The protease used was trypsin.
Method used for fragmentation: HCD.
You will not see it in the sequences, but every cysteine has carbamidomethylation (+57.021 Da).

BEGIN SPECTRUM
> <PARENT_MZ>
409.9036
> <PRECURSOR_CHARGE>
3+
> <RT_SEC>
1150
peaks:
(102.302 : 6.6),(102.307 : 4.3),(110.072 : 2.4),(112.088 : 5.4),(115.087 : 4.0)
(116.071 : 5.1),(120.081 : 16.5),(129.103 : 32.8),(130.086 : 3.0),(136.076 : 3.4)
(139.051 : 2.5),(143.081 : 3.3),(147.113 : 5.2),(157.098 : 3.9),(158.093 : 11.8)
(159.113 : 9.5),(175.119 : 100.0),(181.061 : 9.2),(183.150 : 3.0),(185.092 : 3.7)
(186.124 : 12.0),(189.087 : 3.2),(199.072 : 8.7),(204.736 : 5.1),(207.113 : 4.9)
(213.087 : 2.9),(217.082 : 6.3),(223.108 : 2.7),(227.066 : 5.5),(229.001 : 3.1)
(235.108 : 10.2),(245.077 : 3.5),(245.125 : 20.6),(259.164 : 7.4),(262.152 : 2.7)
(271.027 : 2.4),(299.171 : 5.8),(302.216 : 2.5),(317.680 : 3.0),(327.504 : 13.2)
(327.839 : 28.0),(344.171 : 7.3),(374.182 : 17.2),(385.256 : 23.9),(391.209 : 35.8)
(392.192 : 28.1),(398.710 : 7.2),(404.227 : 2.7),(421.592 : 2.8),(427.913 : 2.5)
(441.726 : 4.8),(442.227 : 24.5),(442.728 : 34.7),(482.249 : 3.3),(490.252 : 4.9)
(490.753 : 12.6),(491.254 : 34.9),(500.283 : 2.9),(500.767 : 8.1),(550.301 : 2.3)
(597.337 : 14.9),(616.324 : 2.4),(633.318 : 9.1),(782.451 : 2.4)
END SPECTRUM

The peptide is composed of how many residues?
Its length is 11 residues.

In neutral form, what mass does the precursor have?
By the relation M = (m/z − 1.00728) × 3, M is 1226.689 Da.

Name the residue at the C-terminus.
It is arginine (R).

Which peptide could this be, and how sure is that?
KVSMGKPDPLR, 0.90

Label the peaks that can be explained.
175.119 (y1) | 385.256 (y3) | 597.337 (y5) | 158.093 (y1-NH3) | 500.767 (y9²⁺) | 299.171 (y5²⁺) | 112.088 (imm R-NH3) | 500.283 (y4) | 404.227 (precursor-NH3³⁺) | 782.451 (y7) | 550.301 (y10²⁺)